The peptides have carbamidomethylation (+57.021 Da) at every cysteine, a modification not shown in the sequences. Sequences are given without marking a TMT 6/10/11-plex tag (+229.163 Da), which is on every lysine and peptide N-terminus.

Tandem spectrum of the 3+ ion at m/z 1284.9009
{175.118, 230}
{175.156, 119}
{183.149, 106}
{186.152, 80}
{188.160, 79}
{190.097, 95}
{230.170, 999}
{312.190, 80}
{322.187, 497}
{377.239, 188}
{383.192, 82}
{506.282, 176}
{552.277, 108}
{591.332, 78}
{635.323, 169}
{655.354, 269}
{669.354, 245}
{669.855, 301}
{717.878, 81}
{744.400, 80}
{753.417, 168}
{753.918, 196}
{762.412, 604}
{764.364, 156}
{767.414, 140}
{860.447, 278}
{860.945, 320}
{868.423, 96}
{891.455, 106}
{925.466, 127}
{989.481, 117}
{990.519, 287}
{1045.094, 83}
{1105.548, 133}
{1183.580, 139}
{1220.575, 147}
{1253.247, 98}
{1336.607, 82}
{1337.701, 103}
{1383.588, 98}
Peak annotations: 175.118 y1 +R, 322.187 y2 +F, 552.277 y4 +TE, 762.412 y6 +PI, 891.455 y7 +E, 990.519 y8 +V, 1105.548 y9 +D, 1220.575 y10 +D, 377.239 b1 +F, 506.282 b2 +E, 635.323 b3 +E, 764.364 b4 +E, 1337.701 b7 +SKE, 669.354 b7++, 717.878 b8++ +P, 767.414 b9++ +V, 860.447 b11++ +AD, 989.481 b13++ +EE, 744.400 y6-H2O, 312.190 internal PIT, 383.192 internal PVAD, 230.170 tag ion, 669.855 b7++ isotope, 860.945 b11++ isotope
Top hit: FEEESKEPVADEEEEDS[Phospho]DDDVEPITEFR
Confidence: 0.99
Calculated monoisotopic mass: 3851.6716 Da | Error: +2.4 ppm | Share of listed intensity explained: 75% | Bond coverage: 17 of 27 | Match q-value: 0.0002 | Organism: Homo sapiens

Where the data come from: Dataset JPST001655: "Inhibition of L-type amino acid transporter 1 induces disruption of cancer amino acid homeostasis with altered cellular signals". Sample organism: Homo sapiens. The sample: material: biliary tract cancer cells; strain: KKU-100; time: 15 min; extract: Fe(III)-IMAC phosphopeptide enrichment. Digestion: trypsin. Acquisition instrument: Q Exactive.